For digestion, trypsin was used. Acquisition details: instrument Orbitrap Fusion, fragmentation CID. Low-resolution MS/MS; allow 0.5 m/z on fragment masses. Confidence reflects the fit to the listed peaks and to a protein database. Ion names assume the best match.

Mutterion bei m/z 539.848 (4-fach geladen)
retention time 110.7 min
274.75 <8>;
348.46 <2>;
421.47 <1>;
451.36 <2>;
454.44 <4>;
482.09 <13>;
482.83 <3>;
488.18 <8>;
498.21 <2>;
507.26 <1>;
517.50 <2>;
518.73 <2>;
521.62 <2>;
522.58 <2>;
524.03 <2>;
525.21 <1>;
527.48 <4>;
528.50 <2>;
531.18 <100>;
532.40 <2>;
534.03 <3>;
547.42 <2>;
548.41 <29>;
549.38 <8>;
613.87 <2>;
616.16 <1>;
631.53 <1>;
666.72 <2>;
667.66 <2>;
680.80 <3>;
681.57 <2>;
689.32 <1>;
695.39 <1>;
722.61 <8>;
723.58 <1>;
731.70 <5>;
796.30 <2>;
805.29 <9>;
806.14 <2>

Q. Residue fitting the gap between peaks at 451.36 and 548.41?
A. The separation is 97.05, consistent with proline (P) at residue mass 97.05.

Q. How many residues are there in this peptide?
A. Its length is 11 residues.

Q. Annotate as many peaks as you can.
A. {"451.36": "y1 +K[+304.2071]", "548.41": "y2 +P", "274.75": "y2^2+", "348.46": "y3^2+ +F", "482.09": "b3^2+ +[+304.2071]-K[+304.2071]QP", "731.70": "b8^2+", "805.29": "b9^2+ +F", "722.61": "b8-H2O^2+", "549.38": "y2 iso1"}

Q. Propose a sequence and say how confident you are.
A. [+304.2071]-K[+304.2071]QPSVLVTFPK[+304.2071]
Certainty: 98%